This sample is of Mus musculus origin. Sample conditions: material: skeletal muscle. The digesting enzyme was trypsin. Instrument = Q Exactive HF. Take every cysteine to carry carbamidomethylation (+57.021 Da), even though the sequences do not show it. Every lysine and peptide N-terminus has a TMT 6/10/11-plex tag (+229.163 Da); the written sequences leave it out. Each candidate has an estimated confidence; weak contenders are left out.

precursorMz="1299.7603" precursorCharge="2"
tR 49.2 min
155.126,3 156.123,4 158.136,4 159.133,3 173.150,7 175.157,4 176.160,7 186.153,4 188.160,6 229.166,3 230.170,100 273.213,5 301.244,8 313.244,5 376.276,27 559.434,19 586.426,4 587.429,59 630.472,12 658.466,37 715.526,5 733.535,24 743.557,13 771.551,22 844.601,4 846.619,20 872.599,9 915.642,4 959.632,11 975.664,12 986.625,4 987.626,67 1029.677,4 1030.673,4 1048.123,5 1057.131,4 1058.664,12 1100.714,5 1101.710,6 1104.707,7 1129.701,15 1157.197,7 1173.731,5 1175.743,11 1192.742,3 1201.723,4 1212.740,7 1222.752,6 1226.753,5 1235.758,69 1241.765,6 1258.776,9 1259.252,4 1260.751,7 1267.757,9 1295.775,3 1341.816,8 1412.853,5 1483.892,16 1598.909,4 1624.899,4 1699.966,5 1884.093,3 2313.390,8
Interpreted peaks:
376.276	y1
733.535	y2
846.619	y3
975.664	y4
1104.707	y5
1175.743	y6
587.429	b1
658.466	b2
771.551	b3
872.599	b4
987.626	b5
1058.664	b6
1129.701	b7
715.526	y2-H2O
1258.776	y7-CH4SO
1212.740	b8-CH4SO
559.434	a1
630.472	a2
743.557	a3
844.601	a4
959.632	a5
1030.673	a6
1101.710	a7
1267.757	p-CH4SO++
230.170	whole tag
Potential peptides: {"KAITDAAM[+15.9949]M[+15.9949]AEELKK": "high"}
Calculated monoisotopic mass: 2597.4944 Da; Bond coverage: 13 of 14; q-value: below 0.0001; Order taken from the database: none